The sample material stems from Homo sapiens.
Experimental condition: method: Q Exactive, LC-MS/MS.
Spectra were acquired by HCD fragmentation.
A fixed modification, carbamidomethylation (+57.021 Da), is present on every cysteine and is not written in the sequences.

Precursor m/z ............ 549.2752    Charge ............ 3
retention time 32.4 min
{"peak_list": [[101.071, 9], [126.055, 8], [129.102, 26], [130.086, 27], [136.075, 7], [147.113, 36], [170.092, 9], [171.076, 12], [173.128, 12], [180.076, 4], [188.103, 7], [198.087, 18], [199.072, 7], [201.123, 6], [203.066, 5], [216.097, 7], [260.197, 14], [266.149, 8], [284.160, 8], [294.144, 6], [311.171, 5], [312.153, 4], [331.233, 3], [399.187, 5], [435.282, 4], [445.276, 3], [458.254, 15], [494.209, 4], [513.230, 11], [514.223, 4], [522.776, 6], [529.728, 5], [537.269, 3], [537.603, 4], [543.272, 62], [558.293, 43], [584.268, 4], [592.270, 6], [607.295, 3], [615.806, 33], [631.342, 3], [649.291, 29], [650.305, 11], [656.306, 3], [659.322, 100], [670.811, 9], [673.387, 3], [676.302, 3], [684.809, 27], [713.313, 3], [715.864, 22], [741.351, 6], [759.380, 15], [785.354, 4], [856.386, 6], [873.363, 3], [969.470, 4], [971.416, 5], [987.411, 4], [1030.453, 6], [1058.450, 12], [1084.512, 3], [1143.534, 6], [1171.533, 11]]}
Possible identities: {"QSISDAEQRGENALK": "99%"}
Chemical formula: C66H112N22O27 | Monoisotopic mass: 1644.8067 Da | Precursor error: -1.8 ppm | Matched intensity: 77% | Measured neutral mass: 1644.804 Da | Stretches of unproven order: Q8-R9, G10-E11
Marked peaks: 101.071 a1, 129.102 y1-H2O, 130.086 y1-NH3, 147.113 y1, 173.128 SI-CO internal, 188.103 a2, 198.087 b2-H2O, 199.072 b2-NH3, 201.123 SI internal, 203.066 SD internal, 216.097 b2, 260.197 y2, 311.171 b3-H2O, 312.153 b3-NH3, 331.233 y3, 399.187 b4-NH3, 445.276 y4, 458.254 y8++, 513.230 b5-H2O, 522.776 y9++, 543.272 precursor-H2O+++, 558.293 y10++, 584.268 b6-H2O, 592.270 b11-H2O++, 607.295 y11-NH3++, 615.806 y11++, 631.342 y6, 649.291 b12-H2O++, 659.322 y12++, 684.809 b13-H2O++, 713.313 b7-H2O, 715.864 y13++, 741.351 b14-H2O++, 759.380 y14++